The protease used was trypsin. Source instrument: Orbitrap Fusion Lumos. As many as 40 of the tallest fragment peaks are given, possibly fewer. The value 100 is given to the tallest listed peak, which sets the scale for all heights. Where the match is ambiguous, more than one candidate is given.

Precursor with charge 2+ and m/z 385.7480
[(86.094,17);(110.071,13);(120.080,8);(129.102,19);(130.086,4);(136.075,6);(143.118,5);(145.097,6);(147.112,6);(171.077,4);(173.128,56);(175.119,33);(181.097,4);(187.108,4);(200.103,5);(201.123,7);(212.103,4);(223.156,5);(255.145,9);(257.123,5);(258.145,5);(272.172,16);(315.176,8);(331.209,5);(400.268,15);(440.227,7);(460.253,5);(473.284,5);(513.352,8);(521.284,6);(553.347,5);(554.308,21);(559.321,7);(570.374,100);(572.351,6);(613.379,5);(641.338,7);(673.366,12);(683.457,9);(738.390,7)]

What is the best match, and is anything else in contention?
SLGLKPR (confidence 99%)

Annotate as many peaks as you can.
570.374 [y5], 173.128 [a2], 175.119 [y1], 86.094 [imm. L/I], 272.172 [y2], 400.268 [y3], 255.145 [y2-NH3], 683.457 [y6], 513.352 [y4], 201.123 [b2], 258.145 [b3], 553.347 [y5-NH3]

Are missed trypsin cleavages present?
No site was missed.